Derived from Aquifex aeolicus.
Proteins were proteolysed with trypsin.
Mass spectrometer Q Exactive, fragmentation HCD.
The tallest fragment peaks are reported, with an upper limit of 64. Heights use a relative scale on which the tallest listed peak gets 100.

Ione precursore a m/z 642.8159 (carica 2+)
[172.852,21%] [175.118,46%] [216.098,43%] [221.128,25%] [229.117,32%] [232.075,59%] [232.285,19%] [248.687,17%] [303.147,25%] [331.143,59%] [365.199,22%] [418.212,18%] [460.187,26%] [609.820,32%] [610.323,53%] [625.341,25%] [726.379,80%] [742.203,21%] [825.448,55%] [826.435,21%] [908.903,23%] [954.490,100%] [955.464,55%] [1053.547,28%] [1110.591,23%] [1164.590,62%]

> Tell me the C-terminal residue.
Arginine, R.

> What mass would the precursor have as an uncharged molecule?
Using (m/z − 1.00728) × 2, the mass is 1283.617 Da.

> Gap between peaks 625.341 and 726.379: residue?
The spacing comes out at 101.038. That corresponds to threonine (T), residue mass 101.048.

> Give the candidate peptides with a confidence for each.
- C(+71.04)GVEVTTSYVR [90%]

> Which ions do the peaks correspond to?
175.118 (y1); 625.341 (y5); 726.379 (y6); 825.448 (y7); 954.490 (y8); 1053.547 (y9); 1110.591 (y10); 232.075 (b2); 331.143 (b3); 460.187 (b4); 303.147 (a3); 229.117 (int VE)

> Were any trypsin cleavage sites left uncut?
Zero.